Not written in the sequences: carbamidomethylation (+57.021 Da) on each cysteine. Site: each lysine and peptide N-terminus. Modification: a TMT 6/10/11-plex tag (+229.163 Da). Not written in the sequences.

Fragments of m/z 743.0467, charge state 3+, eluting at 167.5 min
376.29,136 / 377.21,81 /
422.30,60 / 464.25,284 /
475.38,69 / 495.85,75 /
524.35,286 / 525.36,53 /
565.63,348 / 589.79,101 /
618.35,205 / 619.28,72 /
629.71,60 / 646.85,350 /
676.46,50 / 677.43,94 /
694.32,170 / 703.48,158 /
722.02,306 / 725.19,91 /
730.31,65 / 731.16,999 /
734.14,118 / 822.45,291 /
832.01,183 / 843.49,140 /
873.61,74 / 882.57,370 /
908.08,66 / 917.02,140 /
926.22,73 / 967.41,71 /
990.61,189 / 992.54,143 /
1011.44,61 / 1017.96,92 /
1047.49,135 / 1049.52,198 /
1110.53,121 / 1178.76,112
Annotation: 377.21 y3, 422.30 b6^2, 464.25 y4, 475.38 a3, 495.85 b7^2, 524.35 b8^2, 589.79 b9^2, 618.35 b10^2, 646.85 b11^2, 676.46 y6-H2O, 677.43 y6-NH3, 694.32 y6, 703.48 b12^2, 730.31 b5, 822.45 y7, 832.01 b14^2, 843.49 b6, 873.61 b15-H2O^2, 882.57 b15^2, 917.02 b16-H2O^2, 926.22 b16^2, 967.41 b17-H2O^2, 990.61 b7, 992.54 y9, 1017.96 b18-H2O^2, 1047.49 b8, 1049.52 y10, 1178.76 b9
Rank 1: DTGLNLFGMGGLQETSTTR
Match confidence: 99%
Other possibilities: none in contention
Elemental formula: C91[13C]4H156N25[15N]O33S
Calculated monoisotopic mass: 2226.1153 Da
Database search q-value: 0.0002
Protein match: Protein fantom (RPGRIP1L, Q68CZ1)
Protein positions: 16-34
Observed mass: 2226.118 Da
Order not shown by the fragments: D1-N5, T17-R19

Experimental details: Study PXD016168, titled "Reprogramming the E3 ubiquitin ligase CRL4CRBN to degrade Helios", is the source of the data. The sample was taken from Homo sapiens. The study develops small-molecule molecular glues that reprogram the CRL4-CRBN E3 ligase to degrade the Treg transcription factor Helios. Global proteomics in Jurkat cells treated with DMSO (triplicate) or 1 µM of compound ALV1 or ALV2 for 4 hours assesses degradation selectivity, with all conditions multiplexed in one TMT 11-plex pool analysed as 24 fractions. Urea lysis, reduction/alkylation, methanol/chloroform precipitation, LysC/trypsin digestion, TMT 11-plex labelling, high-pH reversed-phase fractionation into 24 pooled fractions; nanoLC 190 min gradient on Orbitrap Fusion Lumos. Protease for the digest: trypsin. The instrument was Orbitrap Fusion Lumos, and the fragmentation method was CID. Low-resolution MS/MS; allow 0.5 m/z on fragment masses.